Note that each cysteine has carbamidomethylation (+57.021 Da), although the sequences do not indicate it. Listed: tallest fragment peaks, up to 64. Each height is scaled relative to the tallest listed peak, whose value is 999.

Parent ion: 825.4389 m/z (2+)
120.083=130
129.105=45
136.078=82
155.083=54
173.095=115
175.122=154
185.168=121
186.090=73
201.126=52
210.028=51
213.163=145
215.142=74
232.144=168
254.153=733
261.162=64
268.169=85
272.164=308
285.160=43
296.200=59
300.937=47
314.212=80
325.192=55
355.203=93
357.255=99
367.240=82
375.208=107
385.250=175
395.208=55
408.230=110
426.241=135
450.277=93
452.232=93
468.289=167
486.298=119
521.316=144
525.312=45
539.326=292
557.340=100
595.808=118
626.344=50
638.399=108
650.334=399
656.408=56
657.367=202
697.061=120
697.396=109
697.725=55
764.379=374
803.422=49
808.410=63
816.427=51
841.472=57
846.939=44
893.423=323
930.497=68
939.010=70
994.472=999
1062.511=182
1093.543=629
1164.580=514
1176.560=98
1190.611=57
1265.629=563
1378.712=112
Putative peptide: ATVLTAVTENPTGYGR
Est. probability: 0.99
Chemical formula: C71H116N20O25 | Calculated mass: 1648.8420 Da | Error: +12.8 ppm | Cleavages seen: 13 of 15 | Protein: Bifunctional protein GlmU (glmU, A0A1D2LGS4) | Protein positions: 126-141 | Neutral mass: 1648.863 Da
Identified fragments: Imm-Y 136.078, b2-H2O 155.083, b2 173.095, y1 175.122, int VL-CO 185.168, int TV 201.126, int VL 213.163, int LT 215.142, y2 232.144, b3-H2O 254.153, b3 272.164, int TVL-H2O 296.200, int TVL 314.212, a4 357.255, b4-H2O 367.240, b4 385.250, y3 395.208, y4 452.232, b5-H2O 468.289, b5 486.298, b6-H2O 539.326, b6 557.340, b7-H2O 638.399, y6 650.334, b7 656.408, y7 764.379, prec-H2O²⁺ 816.427, y8 893.423, y9 994.472, y10 1093.543, y11 1164.580, y12 1265.629, y13 1378.712

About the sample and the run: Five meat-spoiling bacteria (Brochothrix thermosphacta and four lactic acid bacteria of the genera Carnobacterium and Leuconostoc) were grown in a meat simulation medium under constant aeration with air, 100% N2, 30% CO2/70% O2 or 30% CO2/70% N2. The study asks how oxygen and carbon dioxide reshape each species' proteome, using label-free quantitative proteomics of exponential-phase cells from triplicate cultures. Experimental condition: material: bacterial cells; medium: meat simulation medium; time: exponential growth phase. The proteins had been digested by trypsin. The instrument in this experiment was Q Exactive HF-X; ions were fragmented by HCD.